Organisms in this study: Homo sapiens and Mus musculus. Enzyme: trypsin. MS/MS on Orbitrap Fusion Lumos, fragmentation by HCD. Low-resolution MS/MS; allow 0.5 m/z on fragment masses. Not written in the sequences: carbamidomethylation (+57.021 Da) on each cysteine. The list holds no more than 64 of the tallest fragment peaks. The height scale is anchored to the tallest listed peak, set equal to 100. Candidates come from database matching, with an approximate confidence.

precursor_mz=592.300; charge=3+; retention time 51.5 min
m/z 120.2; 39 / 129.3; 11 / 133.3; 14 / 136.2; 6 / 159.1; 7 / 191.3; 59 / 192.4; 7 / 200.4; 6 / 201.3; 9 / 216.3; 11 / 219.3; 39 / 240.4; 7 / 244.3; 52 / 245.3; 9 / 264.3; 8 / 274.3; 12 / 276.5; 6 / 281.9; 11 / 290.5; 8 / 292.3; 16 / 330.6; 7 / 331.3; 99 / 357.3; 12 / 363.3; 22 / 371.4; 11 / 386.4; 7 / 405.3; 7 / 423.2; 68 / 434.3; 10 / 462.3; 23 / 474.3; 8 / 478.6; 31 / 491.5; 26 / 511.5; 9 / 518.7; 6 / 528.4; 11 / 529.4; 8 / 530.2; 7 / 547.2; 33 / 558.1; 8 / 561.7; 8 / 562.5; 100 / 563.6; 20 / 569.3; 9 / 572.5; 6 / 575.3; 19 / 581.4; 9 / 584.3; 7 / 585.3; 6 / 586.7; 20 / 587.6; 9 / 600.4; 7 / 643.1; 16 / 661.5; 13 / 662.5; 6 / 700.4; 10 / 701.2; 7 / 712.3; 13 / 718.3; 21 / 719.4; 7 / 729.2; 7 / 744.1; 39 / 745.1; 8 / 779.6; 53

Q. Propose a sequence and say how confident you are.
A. GWLK(carb)SNVNDGVAQSTR
Certainty: 0.85
Alternative assignments: anything else, probability 0.15

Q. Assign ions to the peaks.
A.
159.1  imm(W)
216.3  a2
244.3  b2
281.9  y5^2+
331.3  y6^2+
357.3  b3
363.3  y3
491.5  y4
511.5  y14^3+ or b4-NH3
528.4  b4
558.1  b10^2+
562.5  y5
563.6  y5 isotope
586.7  parent-H2O^3+
643.1  b12^2+
661.5  y6
662.5  y6 isotope
718.3  y7
719.4  y7 isotope

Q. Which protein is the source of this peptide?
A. Triosephosphate isomerase (Tpi1, P17751, Mus musculus), residues 191 to 206.

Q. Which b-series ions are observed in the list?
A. b2, b3, b4, b10 and b12.

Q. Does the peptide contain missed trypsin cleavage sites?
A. Zero missed sites.